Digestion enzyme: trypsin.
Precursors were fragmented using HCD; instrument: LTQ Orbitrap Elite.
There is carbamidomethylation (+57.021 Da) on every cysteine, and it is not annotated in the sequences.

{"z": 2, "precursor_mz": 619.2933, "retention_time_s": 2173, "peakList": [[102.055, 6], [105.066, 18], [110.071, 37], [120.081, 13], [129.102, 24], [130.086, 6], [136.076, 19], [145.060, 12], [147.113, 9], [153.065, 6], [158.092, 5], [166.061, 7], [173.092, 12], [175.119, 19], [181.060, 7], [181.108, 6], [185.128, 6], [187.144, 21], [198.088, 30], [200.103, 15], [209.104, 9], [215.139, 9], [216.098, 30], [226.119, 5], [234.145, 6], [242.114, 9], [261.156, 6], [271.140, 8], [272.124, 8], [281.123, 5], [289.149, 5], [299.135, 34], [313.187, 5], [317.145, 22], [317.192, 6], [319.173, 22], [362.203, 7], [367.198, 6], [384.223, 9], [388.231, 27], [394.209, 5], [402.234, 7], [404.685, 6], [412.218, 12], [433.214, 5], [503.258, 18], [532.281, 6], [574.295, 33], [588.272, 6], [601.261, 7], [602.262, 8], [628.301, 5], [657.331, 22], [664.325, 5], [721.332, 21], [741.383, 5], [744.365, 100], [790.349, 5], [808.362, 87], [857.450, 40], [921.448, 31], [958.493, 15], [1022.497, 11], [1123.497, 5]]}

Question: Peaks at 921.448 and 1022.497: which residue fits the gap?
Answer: The difference is 101.049, which corresponds to threonine (T), residue mass 101.048.

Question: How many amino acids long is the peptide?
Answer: Peptide length = 13 residues.

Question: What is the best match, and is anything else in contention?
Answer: GSATLSM[Oxidation]AEAGAR
Match probability: 99%
Not ruled out: none

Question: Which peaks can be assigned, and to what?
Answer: 102.055 immonium E, 145.060 b2, 158.092 y1-NH3, 175.119 y1, 198.088 b3-H2O, 200.103 AGA internal, 216.098 b3, 272.124 AEA internal, 289.149 a4, 299.135 b4-H2O, 317.145 b4, 404.685 y8²⁺, 412.218 b5-H2O, 503.258 y5, 574.295 y6, 657.331 y7-CH4SO, 721.332 y7, 744.365 y8-CH4SO, 790.349 y8-H2O, 808.362 y8, 857.450 y9-CH4SO, 921.448 y9, 958.493 y10-CH4SO, 1022.497 y10

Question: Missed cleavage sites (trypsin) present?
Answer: There are none.

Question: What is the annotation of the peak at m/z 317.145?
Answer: You are looking at b4 at m/z 317.145, which corresponds to the first 4 residues (GSAT), charge 1+.

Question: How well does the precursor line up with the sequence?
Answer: Theory gives m/z 619.2957; the error is then -3.9 ppm.

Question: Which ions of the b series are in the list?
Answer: b2, b3 and b4.